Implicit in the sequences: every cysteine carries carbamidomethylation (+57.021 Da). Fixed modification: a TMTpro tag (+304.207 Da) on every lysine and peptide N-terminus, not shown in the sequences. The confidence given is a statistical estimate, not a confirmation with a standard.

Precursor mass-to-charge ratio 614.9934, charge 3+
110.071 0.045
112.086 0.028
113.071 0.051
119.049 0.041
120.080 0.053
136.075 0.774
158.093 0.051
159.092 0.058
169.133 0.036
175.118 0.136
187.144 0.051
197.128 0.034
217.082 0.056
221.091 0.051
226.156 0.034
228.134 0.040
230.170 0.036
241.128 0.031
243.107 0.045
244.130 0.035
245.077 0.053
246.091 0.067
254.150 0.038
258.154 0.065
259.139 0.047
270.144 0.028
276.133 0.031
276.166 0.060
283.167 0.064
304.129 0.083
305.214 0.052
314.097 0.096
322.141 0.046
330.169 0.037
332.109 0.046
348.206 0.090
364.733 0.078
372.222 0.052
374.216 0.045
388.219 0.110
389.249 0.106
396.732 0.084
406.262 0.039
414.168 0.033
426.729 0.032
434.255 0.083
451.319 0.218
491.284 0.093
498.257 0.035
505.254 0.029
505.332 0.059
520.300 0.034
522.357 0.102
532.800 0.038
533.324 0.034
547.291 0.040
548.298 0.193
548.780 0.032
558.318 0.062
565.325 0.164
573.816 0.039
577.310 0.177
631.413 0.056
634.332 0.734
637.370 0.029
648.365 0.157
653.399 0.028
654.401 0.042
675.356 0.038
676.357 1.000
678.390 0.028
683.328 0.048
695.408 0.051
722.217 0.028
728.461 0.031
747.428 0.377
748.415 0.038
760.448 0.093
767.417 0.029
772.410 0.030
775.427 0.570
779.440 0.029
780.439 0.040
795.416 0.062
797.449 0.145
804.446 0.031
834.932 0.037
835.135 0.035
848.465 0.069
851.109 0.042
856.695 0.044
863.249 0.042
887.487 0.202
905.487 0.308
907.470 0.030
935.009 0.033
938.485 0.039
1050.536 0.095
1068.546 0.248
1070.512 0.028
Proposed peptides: {"EGGQVYGTLGGMLTR": "99%"}
Mods: only the fixed ones
Calculated monoisotopic mass: 1841.9630 Da
Mass error: -2.5 ppm
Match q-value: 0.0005
Species: Homo sapiens
Observed mass: 1841.958 Da
Order taken from the database: G11-M12
Labelled peaks: [(112.086, "imm. R-NH3"), (136.075, "imm. Y"), (158.093, "y1-NH3+"), (175.118, "y1+"), (221.091, "YG internal"), (228.134, "QV internal"), (243.107, "GGQ internal"), (246.091, "GGM internal"), (258.154, "y2-H2O+"), (259.139, "y2-NH3+"), (276.166, "y2+"), (304.129, "YGT-H2O internal"), (305.214, "cleaved tag"), (322.141, "YGT internal"), (372.222, "y3-NH3+"), (374.216, "y7++"), (389.249, "y3+"), (406.262, "a1+"), (434.255, "b1+"), (491.284, "b2+"), (548.298, "b3+"), (577.310, "y5+"), (634.332, "y6+"), (648.365, "a4+"), (676.357, "b4+"), (747.428, "a5+"), (775.427, "b5+"), (848.465, "y8+"), (887.487, "y9-H2O+"), (905.487, "y9+"), (938.485, "b6+"), (1050.536, "y10-H2O+"), (1068.546, "y10+")]

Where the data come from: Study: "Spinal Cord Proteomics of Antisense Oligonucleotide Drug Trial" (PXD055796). Source organism: Homo sapiens. The sample was digested using trypsin. Instrument and fragmentation method: Orbitrap Astral, HCD.